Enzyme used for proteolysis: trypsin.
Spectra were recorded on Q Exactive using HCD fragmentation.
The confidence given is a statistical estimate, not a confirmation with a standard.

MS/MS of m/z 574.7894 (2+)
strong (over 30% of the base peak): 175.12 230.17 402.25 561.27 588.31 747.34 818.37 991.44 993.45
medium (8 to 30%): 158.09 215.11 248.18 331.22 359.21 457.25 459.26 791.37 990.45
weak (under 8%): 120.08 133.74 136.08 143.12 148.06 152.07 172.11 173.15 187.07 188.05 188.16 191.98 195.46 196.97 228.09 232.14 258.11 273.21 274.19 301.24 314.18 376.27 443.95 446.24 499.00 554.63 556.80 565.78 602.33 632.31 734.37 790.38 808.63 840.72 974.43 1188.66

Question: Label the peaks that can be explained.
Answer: y1 +R (175.12) | y2 +G (232.14) | y4 +AV (402.25) | y6 +AD (588.31) | y8 +SD (790.38) | b1 +(tmt)-E (359.21) | b2 +S (446.24) | b3 +D (561.27) | b4 +A (632.31) | b5 +D (747.34) | b6 +A (818.37) | y1-NH3 (158.09) | y2-NH3 (215.11) | y3-NH3 (314.18) | a1 (331.22) | precursor-H2O^2 (565.78) | internal-DA (187.07) | internal-ADA (258.11) | cleaved tag (230.17)

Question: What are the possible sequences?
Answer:
1. (tmt)-ESDADAVGR [0.99]

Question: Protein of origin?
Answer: Polyamine deacetylase HDAC10 (HDAC10, Q969S8), residues 208 to 216.

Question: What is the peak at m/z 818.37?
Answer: m/z 818.37 is b6: the first 6 residues (ESDADA), charge 1+.

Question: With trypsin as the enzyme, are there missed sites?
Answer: No missed cleavages.

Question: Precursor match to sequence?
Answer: The calculated value is m/z 574.7909, and the resulting error is -2.6 ppm.